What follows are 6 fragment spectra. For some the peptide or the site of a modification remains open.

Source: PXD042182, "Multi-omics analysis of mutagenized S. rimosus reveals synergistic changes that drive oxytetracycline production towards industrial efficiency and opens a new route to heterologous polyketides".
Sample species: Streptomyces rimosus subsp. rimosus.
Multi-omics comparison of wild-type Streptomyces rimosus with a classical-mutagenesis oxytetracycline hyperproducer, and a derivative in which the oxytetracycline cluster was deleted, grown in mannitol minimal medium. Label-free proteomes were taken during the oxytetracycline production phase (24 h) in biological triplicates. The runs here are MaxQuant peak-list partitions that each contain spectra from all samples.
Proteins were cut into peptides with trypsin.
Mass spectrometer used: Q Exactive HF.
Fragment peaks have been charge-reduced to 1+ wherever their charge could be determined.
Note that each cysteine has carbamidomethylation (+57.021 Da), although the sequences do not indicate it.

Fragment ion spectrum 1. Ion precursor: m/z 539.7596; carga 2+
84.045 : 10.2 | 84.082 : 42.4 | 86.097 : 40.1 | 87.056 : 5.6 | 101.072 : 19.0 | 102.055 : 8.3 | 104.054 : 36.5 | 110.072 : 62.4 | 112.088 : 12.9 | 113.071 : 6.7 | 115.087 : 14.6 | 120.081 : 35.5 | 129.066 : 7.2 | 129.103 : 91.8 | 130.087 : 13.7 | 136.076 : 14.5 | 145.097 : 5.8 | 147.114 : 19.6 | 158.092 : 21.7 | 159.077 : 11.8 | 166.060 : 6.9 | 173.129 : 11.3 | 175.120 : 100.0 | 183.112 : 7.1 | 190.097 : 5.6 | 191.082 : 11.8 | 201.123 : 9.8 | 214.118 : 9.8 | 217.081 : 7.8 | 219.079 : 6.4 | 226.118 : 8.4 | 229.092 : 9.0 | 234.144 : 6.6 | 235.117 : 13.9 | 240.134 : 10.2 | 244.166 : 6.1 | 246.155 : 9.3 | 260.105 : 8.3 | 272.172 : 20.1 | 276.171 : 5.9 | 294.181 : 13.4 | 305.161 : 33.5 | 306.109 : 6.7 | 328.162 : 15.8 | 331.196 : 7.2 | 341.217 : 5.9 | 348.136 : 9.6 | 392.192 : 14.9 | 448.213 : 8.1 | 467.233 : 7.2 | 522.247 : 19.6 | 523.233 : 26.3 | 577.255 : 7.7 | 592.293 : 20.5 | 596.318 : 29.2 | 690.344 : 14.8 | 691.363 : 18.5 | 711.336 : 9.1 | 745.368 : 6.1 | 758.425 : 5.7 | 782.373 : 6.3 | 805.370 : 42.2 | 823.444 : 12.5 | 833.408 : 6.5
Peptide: AGMQVAESASK
Confidence: likely, 70%
Ion assignments:
84.045 : 10.2 immonium E-H2O | 84.082 : 42.4 immonium K-NH3 | 86.097 : 40.1 unknown | 87.056 : 5.6 unknown | 101.072 : 19.0 a2+ | 102.055 : 8.3 immonium E | 104.054 : 36.5 immonium M | 110.072 : 62.4 unknown | 112.088 : 12.9 unknown | 113.071 : 6.7 unknown | 115.087 : 14.6 unknown | 120.081 : 35.5 unknown | 129.066 : 7.2 b2+ | 129.103 : 91.8 y1-H2O+ | 130.087 : 13.7 y1-NH3+ | 136.076 : 14.5 unknown | 145.097 : 5.8 unknown | 147.114 : 19.6 y1+ | 158.092 : 21.7 unknown | 159.077 : 11.8 unknown | 166.060 : 6.9 unknown | 173.129 : 11.3 unknown | 175.120 : 100.0 unknown | 183.112 : 7.1 unknown | 190.097 : 5.6 unknown | 191.082 : 11.8 unknown | 201.123 : 9.8 unknown | 214.118 : 9.8 unknown | 217.081 : 7.8 unknown | 219.079 : 6.4 unknown | 226.118 : 8.4 unknown | 229.092 : 9.0 unknown | 234.144 : 6.6 y2+ | 235.117 : 13.9 unknown | 240.134 : 10.2 unknown | 244.166 : 6.1 unknown | 246.155 : 9.3 unknown | 260.105 : 8.3 b3+ | 272.172 : 20.1 unknown | 276.171 : 5.9 unknown | 294.181 : 13.4 unknown | 305.161 : 33.5 unknown | 306.109 : 6.7 unknown | 328.162 : 15.8 unknown | 331.196 : 7.2 unknown | 341.217 : 5.9 unknown | 348.136 : 9.6 unknown | 392.192 : 14.9 unknown | 448.213 : 8.1 unknown | 467.233 : 7.2 unknown | 522.247 : 19.6 unknown | 523.233 : 26.3 unknown | 577.255 : 7.7 unknown | 592.293 : 20.5 y6+ | 596.318 : 29.2 unknown | 690.344 : 14.8 unknown | 691.363 : 18.5 y7+ | 711.336 : 9.1 unknown | 745.368 : 6.1 unknown | 758.425 : 5.7 unknown | 782.373 : 6.3 unknown | 805.370 : 42.2 unknown | 823.444 : 12.5 unknown | 833.408 : 6.5 unknown

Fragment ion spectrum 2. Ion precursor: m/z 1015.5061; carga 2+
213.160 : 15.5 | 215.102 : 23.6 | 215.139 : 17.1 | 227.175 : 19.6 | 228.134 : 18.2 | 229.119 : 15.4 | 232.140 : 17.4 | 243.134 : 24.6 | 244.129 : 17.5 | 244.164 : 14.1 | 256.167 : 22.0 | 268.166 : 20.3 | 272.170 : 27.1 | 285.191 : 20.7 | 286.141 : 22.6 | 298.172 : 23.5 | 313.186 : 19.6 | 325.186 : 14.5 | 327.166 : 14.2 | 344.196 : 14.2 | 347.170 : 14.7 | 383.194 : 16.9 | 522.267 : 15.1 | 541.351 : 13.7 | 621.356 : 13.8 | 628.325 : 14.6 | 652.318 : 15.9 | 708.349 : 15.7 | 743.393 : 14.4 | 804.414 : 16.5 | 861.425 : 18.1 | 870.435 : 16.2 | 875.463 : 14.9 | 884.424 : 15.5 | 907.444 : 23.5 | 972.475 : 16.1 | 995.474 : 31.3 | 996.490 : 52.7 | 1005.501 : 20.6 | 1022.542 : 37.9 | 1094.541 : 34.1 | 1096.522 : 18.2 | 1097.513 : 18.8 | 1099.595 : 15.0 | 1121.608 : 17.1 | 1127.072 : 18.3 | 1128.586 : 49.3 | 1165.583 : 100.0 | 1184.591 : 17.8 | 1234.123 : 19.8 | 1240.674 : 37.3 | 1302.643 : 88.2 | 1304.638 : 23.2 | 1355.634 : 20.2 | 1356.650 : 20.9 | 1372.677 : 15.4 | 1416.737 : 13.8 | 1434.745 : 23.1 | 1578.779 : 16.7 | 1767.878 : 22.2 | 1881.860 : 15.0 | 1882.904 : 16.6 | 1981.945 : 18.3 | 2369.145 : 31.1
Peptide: EGVFYAELVFASGVEVSAR
Confidence: toss-up, 55%
Ion assignments:
213.160 : 15.5 unknown | 215.102 : 23.6 unknown | 215.139 : 17.1 unknown | 227.175 : 19.6 unknown | 228.134 : 18.2 unknown | 229.119 : 15.4 unknown | 232.140 : 17.4 unknown | 243.134 : 24.6 unknown | 244.129 : 17.5 unknown | 244.164 : 14.1 unknown | 256.167 : 22.0 unknown | 268.166 : 20.3 unknown | 272.170 : 27.1 unknown | 285.191 : 20.7 unknown | 286.141 : 22.6 b3+ | 298.172 : 23.5 unknown | 313.186 : 19.6 unknown | 325.186 : 14.5 unknown | 327.166 : 14.2 unknown | 344.196 : 14.2 unknown | 347.170 : 14.7 unknown | 383.194 : 16.9 unknown | 522.267 : 15.1 unknown | 541.351 : 13.7 unknown | 621.356 : 13.8 unknown | 628.325 : 14.6 unknown | 652.318 : 15.9 unknown | 708.349 : 15.7 unknown | 743.393 : 14.4 unknown | 804.414 : 16.5 y8+ | 861.425 : 18.1 unknown | 870.435 : 16.2 unknown | 875.463 : 14.9 y9+ | 884.424 : 15.5 unknown | 907.444 : 23.5 unknown | 972.475 : 16.1 unknown | 995.474 : 31.3 unknown | 996.490 : 52.7 unknown | 1005.501 : 20.6 y10-NH3+ | 1022.542 : 37.9 y10+ | 1094.541 : 34.1 unknown | 1096.522 : 18.2 unknown | 1097.513 : 18.8 unknown | 1099.595 : 15.0 unknown | 1121.608 : 17.1 y11+ | 1127.072 : 18.3 unknown | 1128.586 : 49.3 unknown | 1165.583 : 100.0 unknown | 1184.591 : 17.8 unknown | 1234.123 : 19.8 unknown | 1240.674 : 37.3 unknown | 1302.643 : 88.2 unknown | 1304.638 : 23.2 unknown | 1355.634 : 20.2 unknown | 1356.650 : 20.9 unknown | 1372.677 : 15.4 unknown | 1416.737 : 13.8 y14-H2O+ | 1434.745 : 23.1 y14+ | 1578.779 : 16.7 unknown | 1767.878 : 22.2 unknown | 1881.860 : 15.0 unknown | 1882.904 : 16.6 unknown | 1981.945 : 18.3 unknown | 2369.145 : 31.1 unknown

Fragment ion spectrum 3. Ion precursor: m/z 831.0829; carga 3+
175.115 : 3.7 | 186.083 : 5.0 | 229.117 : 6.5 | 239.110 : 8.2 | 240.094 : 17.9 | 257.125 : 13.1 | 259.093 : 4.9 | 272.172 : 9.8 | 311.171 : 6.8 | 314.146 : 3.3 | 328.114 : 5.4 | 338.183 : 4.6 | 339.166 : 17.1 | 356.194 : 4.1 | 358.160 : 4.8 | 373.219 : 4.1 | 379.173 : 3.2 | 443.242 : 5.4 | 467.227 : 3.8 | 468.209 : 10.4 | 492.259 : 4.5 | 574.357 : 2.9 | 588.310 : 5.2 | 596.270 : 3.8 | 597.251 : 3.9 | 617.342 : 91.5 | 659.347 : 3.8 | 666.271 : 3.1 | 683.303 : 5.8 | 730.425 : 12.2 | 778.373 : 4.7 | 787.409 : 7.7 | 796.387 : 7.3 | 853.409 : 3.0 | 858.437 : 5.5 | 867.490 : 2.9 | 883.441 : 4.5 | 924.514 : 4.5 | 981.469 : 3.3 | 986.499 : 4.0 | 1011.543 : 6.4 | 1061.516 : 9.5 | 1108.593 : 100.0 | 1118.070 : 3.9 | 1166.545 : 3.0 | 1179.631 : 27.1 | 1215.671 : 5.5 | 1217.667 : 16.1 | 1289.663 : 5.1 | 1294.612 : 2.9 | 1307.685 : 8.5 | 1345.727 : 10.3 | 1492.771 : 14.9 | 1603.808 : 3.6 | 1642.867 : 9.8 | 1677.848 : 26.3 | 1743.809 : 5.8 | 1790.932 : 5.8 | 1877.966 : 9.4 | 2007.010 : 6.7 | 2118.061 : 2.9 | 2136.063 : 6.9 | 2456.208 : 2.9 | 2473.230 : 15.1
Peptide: QQVEESIGQGQQAPSGHIPFTPR
Confidence: likely, 75%
Ion assignments:
175.115 : 3.7 unknown | 186.083 : 5.0 unknown | 229.117 : 6.5 int. VE | 239.110 : 8.2 unknown | 240.094 : 17.9 unknown | 257.125 : 13.1 b2+ | 259.093 : 4.9 int. EE | 272.172 : 9.8 y2+ | 311.171 : 6.8 unknown | 314.146 : 3.3 int. QGQ | 328.114 : 5.4 unknown | 338.183 : 4.6 b3-H2O+ | 339.166 : 17.1 b3-NH3+ | 356.194 : 4.1 b3+ | 358.160 : 4.8 int. VEE | 373.219 : 4.1 y3+ | 379.173 : 3.2 int. PSGH | 443.242 : 5.4 unknown | 467.227 : 3.8 b4-H2O+ | 468.209 : 10.4 b4-NH3+ | 492.259 : 4.5 int. PSGHI | 574.357 : 2.9 unknown | 588.310 : 5.2 unknown | 596.270 : 3.8 b5-H2O+ | 597.251 : 3.9 b5-NH3+ | 617.342 : 91.5 y5+ | 659.347 : 3.8 unknown | 666.271 : 3.1 unknown | 683.303 : 5.8 b6-H2O+ | 730.425 : 12.2 y6+ | 778.373 : 4.7 unknown | 787.409 : 7.7 unknown | 796.387 : 7.3 b7-H2O+ | 853.409 : 3.0 b8-H2O+ | 858.437 : 5.5 unknown | 867.490 : 2.9 y7+ | 883.441 : 4.5 unknown | 924.514 : 4.5 y8+ | 981.469 : 3.3 b9-H2O+ | 986.499 : 4.0 unknown | 1011.543 : 6.4 y9+ | 1061.516 : 9.5 unknown | 1108.593 : 100.0 y10+ | 1118.070 : 3.9 y21++ | 1166.545 : 3.0 b11-H2O+ | 1179.631 : 27.1 y11+ | 1215.671 : 5.5 unknown | 1217.667 : 16.1 unknown | 1289.663 : 5.1 y12-H2O+ | 1294.612 : 2.9 b12-H2O+ | 1307.685 : 8.5 y12+ | 1345.727 : 10.3 unknown | 1492.771 : 14.9 y14+ | 1603.808 : 3.6 y15-NH3+ | 1642.867 : 9.8 unknown | 1677.848 : 26.3 y16+ | 1743.809 : 5.8 b17-H2O+ | 1790.932 : 5.8 y17+ | 1877.966 : 9.4 y18+ | 2007.010 : 6.7 y19+ | 2118.061 : 2.9 y20-H2O+ | 2136.063 : 6.9 y20+ | 2456.208 : 2.9 unknown | 2473.230 : 15.1 unknown

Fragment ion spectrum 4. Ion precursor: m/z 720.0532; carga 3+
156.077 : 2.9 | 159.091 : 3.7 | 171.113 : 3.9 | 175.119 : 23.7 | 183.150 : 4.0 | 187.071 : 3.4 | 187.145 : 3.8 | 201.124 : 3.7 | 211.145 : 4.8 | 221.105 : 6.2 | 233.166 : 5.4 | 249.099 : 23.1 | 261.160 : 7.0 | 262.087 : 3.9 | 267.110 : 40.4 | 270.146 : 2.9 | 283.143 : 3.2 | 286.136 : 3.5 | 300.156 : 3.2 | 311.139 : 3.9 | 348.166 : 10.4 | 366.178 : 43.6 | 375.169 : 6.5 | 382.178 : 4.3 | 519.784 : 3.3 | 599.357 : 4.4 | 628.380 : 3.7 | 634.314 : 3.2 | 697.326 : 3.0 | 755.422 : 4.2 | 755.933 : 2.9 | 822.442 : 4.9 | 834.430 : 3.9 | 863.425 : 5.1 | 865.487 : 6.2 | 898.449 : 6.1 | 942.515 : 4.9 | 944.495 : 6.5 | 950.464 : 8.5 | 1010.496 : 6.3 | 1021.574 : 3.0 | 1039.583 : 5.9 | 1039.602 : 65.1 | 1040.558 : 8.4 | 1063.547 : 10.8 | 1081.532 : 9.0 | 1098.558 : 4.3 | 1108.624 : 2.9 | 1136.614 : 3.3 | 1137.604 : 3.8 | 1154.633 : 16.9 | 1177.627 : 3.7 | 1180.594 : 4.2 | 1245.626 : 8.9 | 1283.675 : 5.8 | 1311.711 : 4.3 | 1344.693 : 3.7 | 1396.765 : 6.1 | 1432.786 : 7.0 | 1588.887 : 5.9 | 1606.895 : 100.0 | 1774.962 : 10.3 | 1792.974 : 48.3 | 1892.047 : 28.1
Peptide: EHVWPLIEN[Deamidated]GQVRPIVDR
Confidence: near certain, 98%
Bonds covered: 10 of 17; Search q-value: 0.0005; Species: Streptomyces rimosus; Order taken from the database: E1-H2, G10-R13, P14-D17
Ion assignments:
156.077 : 2.9 unknown | 159.091 : 3.7 immonium W | 171.113 : 3.9 unknown | 175.119 : 23.7 y1+ | 183.150 : 4.0 int. PL-CO | 187.071 : 3.4 unknown | 187.145 : 3.8 unknown | 201.124 : 3.7 unknown | 211.145 : 4.8 int. PL | 221.105 : 6.2 unknown | 233.166 : 5.4 unknown | 249.099 : 23.1 b2-H2O+ | 261.160 : 7.0 unknown | 262.087 : 3.9 unknown | 267.110 : 40.4 b2+ | 270.146 : 2.9 unknown | 283.143 : 3.2 unknown | 286.136 : 3.5 unknown | 300.156 : 3.2 unknown | 311.139 : 3.9 unknown | 348.166 : 10.4 b3-H2O+ | 366.178 : 43.6 b3+ | 375.169 : 6.5 unknown | 382.178 : 4.3 unknown | 519.784 : 3.3 unknown | 599.357 : 4.4 y5+ | 628.380 : 3.7 unknown | 634.314 : 3.2 unknown | 697.326 : 3.0 unknown | 755.422 : 4.2 y13++ | 755.933 : 2.9 unknown | 822.442 : 4.9 unknown | 834.430 : 3.9 unknown | 863.425 : 5.1 unknown | 865.487 : 6.2 unknown | 898.449 : 6.1 unknown | 942.515 : 4.9 unknown | 944.495 : 6.5 unknown | 950.464 : 8.5 unknown | 1010.496 : 6.3 unknown | 1021.574 : 3.0 unknown | 1039.583 : 5.9 unknown | 1039.602 : 65.1 y9+ | 1040.558 : 8.4 unknown | 1063.547 : 10.8 unknown | 1081.532 : 9.0 unknown | 1098.558 : 4.3 unknown | 1108.624 : 2.9 unknown | 1136.614 : 3.3 y10-H2O+ | 1137.604 : 3.8 y10-NH3+ | 1154.633 : 16.9 y10+ | 1177.627 : 3.7 unknown | 1180.594 : 4.2 unknown | 1245.626 : 8.9 unknown | 1283.675 : 5.8 y11+ | 1311.711 : 4.3 unknown | 1344.693 : 3.7 unknown | 1396.765 : 6.1 y12+ | 1432.786 : 7.0 unknown | 1588.887 : 5.9 y14-H2O+ | 1606.895 : 100.0 y14+ | 1774.962 : 10.3 y15-H2O+ | 1792.974 : 48.3 y15+ | 1892.047 : 28.1 y16+

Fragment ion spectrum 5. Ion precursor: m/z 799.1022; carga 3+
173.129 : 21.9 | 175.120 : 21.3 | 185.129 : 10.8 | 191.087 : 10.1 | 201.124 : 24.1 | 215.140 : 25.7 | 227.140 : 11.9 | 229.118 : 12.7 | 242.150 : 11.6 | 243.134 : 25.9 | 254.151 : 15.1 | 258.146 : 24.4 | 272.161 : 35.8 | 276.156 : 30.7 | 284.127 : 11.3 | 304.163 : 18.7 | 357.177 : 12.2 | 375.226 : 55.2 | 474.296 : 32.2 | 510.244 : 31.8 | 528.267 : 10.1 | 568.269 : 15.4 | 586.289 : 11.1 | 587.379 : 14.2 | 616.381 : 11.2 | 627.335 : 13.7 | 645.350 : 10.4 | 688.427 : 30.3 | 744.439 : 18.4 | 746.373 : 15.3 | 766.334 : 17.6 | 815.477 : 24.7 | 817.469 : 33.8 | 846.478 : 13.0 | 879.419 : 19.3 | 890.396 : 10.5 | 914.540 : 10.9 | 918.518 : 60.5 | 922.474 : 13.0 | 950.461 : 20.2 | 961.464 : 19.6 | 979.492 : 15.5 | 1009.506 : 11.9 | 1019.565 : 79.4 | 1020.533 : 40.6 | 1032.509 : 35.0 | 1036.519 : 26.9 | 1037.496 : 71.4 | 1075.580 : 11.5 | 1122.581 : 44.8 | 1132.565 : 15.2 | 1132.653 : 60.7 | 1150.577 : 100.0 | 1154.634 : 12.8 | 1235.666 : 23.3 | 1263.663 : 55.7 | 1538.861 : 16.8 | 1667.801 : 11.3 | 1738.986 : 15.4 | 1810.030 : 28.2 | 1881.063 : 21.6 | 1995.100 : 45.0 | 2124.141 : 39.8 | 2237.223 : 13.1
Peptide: no peptide assigned

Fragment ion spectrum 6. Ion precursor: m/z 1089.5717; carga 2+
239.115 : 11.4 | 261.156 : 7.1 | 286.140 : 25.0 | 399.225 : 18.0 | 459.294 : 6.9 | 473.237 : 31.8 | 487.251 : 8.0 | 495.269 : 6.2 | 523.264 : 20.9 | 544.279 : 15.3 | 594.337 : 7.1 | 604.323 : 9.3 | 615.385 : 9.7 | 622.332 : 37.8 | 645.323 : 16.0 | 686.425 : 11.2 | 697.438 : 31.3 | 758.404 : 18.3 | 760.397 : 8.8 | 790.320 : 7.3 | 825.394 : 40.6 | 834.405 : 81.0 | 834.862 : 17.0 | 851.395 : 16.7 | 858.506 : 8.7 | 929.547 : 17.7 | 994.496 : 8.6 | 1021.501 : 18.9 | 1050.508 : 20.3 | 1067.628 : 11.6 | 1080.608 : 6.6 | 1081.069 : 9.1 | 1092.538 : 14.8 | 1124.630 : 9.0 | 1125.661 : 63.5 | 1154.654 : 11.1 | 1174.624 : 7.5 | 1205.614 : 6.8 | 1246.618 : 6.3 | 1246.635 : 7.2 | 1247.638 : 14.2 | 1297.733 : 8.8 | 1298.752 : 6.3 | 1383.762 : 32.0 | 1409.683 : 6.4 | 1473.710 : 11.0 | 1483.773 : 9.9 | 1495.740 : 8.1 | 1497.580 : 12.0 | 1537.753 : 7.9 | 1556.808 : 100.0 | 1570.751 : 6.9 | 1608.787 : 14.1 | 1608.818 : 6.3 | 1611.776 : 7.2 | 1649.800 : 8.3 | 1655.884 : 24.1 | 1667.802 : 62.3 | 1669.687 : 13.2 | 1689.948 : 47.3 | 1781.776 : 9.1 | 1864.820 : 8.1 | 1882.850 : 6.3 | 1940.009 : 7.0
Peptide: HTANVVPGIDFTNDPLLQAR
Confidence: very likely, 85%
Bonds covered: 6 of 19; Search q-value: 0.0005; Species: Streptomyces rimosus; Peptide ends: one end was not made by the enzyme; Order taken from the database: H1-T2, A3-V5, P7-I9, F11-D14, P15-R20
Ion assignments:
239.115 : 11.4 b2+ | 261.156 : 7.1 unknown | 286.140 : 25.0 int. GID | 399.225 : 18.0 unknown | 459.294 : 6.9 unknown | 473.237 : 31.8 unknown | 487.251 : 8.0 unknown | 495.269 : 6.2 a5+ | 523.264 : 20.9 b5+ | 544.279 : 15.3 unknown | 594.337 : 7.1 a6+ | 604.323 : 9.3 b6-H2O+ | 615.385 : 9.7 unknown | 622.332 : 37.8 b6+ | 645.323 : 16.0 y11++ | 686.425 : 11.2 unknown | 697.438 : 31.3 y6+ | 758.404 : 18.3 unknown | 760.397 : 8.8 unknown | 790.320 : 7.3 unknown | 825.394 : 40.6 unknown | 834.405 : 81.0 unknown | 834.862 : 17.0 unknown | 851.395 : 16.7 unknown | 858.506 : 8.7 unknown | 929.547 : 17.7 unknown | 994.496 : 8.6 unknown | 1021.501 : 18.9 unknown | 1050.508 : 20.3 unknown | 1067.628 : 11.6 unknown | 1080.608 : 6.6 unknown | 1081.069 : 9.1 unknown | 1092.538 : 14.8 unknown | 1124.630 : 9.0 unknown | 1125.661 : 63.5 unknown | 1154.654 : 11.1 unknown | 1174.624 : 7.5 y10+ | 1205.614 : 6.8 unknown | 1246.618 : 6.3 unknown | 1246.635 : 7.2 unknown | 1247.638 : 14.2 unknown | 1297.733 : 8.8 unknown | 1298.752 : 6.3 unknown | 1383.762 : 32.0 unknown | 1409.683 : 6.4 unknown | 1473.710 : 11.0 unknown | 1483.773 : 9.9 unknown | 1495.740 : 8.1 unknown | 1497.580 : 12.0 unknown | 1537.753 : 7.9 unknown | 1556.808 : 100.0 y14+ | 1570.751 : 6.9 unknown | 1608.787 : 14.1 unknown | 1608.818 : 6.3 unknown | 1611.776 : 7.2 unknown | 1649.800 : 8.3 unknown | 1655.884 : 24.1 y15+ | 1667.802 : 62.3 unknown | 1669.687 : 13.2 unknown | 1689.948 : 47.3 unknown | 1781.776 : 9.1 unknown | 1864.820 : 8.1 unknown | 1882.850 : 6.3 unknown | 1940.009 : 7.0 unknown